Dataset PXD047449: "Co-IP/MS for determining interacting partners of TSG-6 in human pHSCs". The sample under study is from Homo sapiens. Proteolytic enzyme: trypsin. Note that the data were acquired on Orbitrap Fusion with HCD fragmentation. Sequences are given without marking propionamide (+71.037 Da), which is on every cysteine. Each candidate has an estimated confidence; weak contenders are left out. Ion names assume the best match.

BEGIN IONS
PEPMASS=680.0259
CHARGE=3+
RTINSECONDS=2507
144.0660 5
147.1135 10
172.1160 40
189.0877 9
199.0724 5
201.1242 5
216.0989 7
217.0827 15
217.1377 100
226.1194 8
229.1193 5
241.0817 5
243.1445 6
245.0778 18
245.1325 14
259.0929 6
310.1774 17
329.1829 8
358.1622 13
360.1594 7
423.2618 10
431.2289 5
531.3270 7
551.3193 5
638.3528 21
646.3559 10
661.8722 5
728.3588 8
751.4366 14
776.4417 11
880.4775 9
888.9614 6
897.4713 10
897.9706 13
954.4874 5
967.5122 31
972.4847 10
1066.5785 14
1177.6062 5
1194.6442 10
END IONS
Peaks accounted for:
| m/z | ion |
|---|---|
| 147.1135 | y1 |
| 310.1774 | y2 |
| 423.2618 | y3 |
| 551.3193 | y4 |
| 638.3528 | y5 |
| 751.4366 | y6 |
| 880.4775 | y7 |
| 967.5122 | y8 |
| 1066.5785 | y9 |
| 1194.6442 | y10 |
| 661.8722 | y11²⁺ |
| 897.4713 | y15²⁺ |
| 245.1325 | b2 |
| 360.1594 | b3 |
| 972.4847 | b8 |
| 1177.6062 | y10-NH3 |
| 888.9614 | y15-NH3²⁺ |
| 217.1377 | a2 |
| 189.0877 | int SE-CO |
| 199.0724 | int SE-H2O |
| 201.1242 | int LS |
| 216.0989 | int SQ |
| 217.0827 | int SE |
| 229.1193 | int ID |
| 243.1445 | int NK |
| 245.0778 | int DE |
| 329.1829 | int LSQ |
| 358.1622 | int IDE |
| 897.9706 | y15²⁺ iso1 |
Candidates, best first:
* MIDELNKQVSELSQLYK (99%)
Mods: none | Precursor mass error: +5.2 ppm | Matched intensity: 79% | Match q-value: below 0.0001 | Residues whose order the peaks leave open: M1-I2, E4-N6